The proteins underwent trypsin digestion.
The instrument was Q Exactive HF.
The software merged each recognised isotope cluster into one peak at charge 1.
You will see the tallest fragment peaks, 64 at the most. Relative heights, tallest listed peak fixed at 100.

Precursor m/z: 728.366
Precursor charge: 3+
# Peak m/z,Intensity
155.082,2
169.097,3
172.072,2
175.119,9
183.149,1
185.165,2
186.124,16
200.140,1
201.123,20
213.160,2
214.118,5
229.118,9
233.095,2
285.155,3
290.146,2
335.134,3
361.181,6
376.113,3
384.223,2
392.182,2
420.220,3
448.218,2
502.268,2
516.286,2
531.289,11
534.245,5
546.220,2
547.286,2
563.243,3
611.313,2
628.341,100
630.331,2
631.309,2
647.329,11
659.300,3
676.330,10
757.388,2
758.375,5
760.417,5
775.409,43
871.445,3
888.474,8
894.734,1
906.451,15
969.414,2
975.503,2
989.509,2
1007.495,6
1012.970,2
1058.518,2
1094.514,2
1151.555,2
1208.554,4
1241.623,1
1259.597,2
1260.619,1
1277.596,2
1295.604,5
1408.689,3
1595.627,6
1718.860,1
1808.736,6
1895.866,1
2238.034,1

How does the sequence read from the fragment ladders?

The 3+ precursor at m/z 728.366 corresponds to a neutral mass of 2182.076 Da.

The y series goes from the C-terminus, and its starting value is water plus a proton (19.018):
y1 175.119: +156.101 = R
y2 290.146: +115.027 = D
y3 361.181: +71.035 = A
y5 531.289: +170.108 = possibly A + V, or G + L/I (order not shown)
y6 628.341: +97.052 = P
y8 906.451: +278.110 = possibly D + Y, or F + M (order not shown)
y9 1007.495: +101.044 = T
y10 1094.514: +87.019 = S
y11 1151.555: +57.041 = G
y13 1295.604: +144.049 = possibly G + S (order not shown)
Mass difference, last y ion to MH+: 887.48 = residues not identified by this step

Beginning at a proton (1.007), read the b ions from the N-terminus:
b2 229.118: +228.111 = possibly D + L/I, or E + V, or M + P (order not shown)
b3 392.182: +163.064 = Y
b5 563.243: +171.061 = possibly G + N (order not shown)
b6 676.330: +113.087 = L/I
b7 775.409: +99.079 = V
b8 888.474: +113.065 = L/I
b9 975.503: +87.029 = S

The complement of y 1151.555 lies 57.03 from b 975.503: G

These singly charged ions give only part of the sequence: {228.111}Y{171.061}LVLSGGST{278.110}P{170.108}ADR. L = Leu or Ile.

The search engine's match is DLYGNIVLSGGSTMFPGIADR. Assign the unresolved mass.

228.111: DL, 228.111 by calculation
171.061: GN, 171.064 by calculation
278.110: MF, 278.109 by calculation
170.108: GI, 170.106 by calculation
Total: 2182.073 Da calculated, 2182.076 Da from the precursor.

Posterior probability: 99%
Interpreted peaks:
internal-PG: 155.082
internal-GN: 172.072
y1: 175.119
internal-IV-CO: 185.165
a2: 201.123
internal-IV: 213.160
b2: 229.118
internal-TM: 233.095
internal-GNI: 285.155
y2: 290.146
internal-YGN: 335.134
y3: 361.181
internal-GNIV: 384.223
b3: 392.182
internal-LYGN: 448.218
y5: 531.289
b5-NH3: 546.220
b5: 563.243
y6-NH3: 611.313
y6: 628.341
b6-NH3: 659.300
b6: 676.330
b7-H2O: 757.388
b7-NH3: 758.375
b7: 775.409
b8-NH3: 871.445
b8: 888.474
y8: 906.451
b9: 975.503
y9: 1007.495
y10: 1094.514
y11: 1151.555
y12: 1208.554
b13-NH3: 1260.619
y13-H2O: 1277.596
y13: 1295.604
b14: 1408.689